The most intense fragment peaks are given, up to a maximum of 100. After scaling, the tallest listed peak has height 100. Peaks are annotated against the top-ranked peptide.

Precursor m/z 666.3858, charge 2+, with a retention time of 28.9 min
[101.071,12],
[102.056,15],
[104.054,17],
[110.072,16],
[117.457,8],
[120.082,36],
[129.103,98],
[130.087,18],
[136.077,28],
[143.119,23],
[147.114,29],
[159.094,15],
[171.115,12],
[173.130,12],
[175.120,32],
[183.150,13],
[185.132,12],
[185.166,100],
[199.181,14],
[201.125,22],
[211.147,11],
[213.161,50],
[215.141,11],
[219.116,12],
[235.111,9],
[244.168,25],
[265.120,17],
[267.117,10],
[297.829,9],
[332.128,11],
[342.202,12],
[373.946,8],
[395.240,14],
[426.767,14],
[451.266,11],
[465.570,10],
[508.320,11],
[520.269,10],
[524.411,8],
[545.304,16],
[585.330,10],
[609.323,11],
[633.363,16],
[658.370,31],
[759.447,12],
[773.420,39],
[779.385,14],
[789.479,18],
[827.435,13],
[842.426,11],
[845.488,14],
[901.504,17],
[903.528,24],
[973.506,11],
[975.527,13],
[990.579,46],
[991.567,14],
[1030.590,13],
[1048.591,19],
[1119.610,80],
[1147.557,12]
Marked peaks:
- 147.114: y1
- 508.320: y4
- 789.479: y7
- 395.240: y7^2
- 903.528: y9
- 990.579: y10
- 1119.610: y11
- 213.161: b2
- 342.202: b3
- 129.103: y1-H2O
- 130.087: y1-NH3
- 185.166: a2
- 102.056: imm(E)
- 120.082: imm(F)
Shortlist:
1. VIESGGPALLFTK (confidence 99%)
Modified residues: none | Chemical formula: C62H102N14O18 | Calculated mass: 1330.7497 Da | Backbone bonds with an ion: 6 of 12 | From protein: 4-hydroxybenzoate decarboxylase subunit C (DEACI_2493, A0A8S0WPC2) | Location: 38-50 | Organism: Acididesulfobacillus acetoxydans

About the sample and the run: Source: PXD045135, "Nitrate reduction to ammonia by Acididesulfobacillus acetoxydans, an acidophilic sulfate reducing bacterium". Material from Acididesulfobacillus acetoxydans was analysed. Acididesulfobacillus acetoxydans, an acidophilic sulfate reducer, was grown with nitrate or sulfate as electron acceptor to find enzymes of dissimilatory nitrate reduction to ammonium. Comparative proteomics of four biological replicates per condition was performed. Recorded for this sample: strain: DSM 29876; material: cells; medium: anoxic basal medium with glycerol and yeast extract; time: mid-exponential phase; treatment: nitrate as electron acceptor (20 mM nitrate). Peptides were produced with trypsin as the protease. The fragmentation method was HCD, and the measurements were made on Orbitrap Exploris 480.